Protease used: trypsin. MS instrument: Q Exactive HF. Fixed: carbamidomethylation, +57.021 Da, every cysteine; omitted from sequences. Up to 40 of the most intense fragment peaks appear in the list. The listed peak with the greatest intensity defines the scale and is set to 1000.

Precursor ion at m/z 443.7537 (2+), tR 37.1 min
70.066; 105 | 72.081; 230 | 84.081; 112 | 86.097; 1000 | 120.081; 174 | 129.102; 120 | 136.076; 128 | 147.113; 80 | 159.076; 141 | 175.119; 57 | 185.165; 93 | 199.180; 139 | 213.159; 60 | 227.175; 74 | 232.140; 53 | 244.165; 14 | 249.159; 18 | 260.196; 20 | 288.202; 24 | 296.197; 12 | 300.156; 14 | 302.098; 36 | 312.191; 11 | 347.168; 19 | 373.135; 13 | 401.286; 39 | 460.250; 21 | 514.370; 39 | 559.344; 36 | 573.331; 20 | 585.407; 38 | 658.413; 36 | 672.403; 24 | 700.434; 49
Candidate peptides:
  DADALIIR 0.99
Modified residues: none
Mass error: +1.0 ppm
Ions assigned: 86.097 Imm-L/I, 159.076 a2, 175.119 y1, 199.180 internal LI-CO, 227.175 internal LI, 288.202 y2, 300.156 internal DAL, 302.098 b3, 373.135 b4, 401.286 y3, 514.370 y4, 585.407 y5, 700.434 y6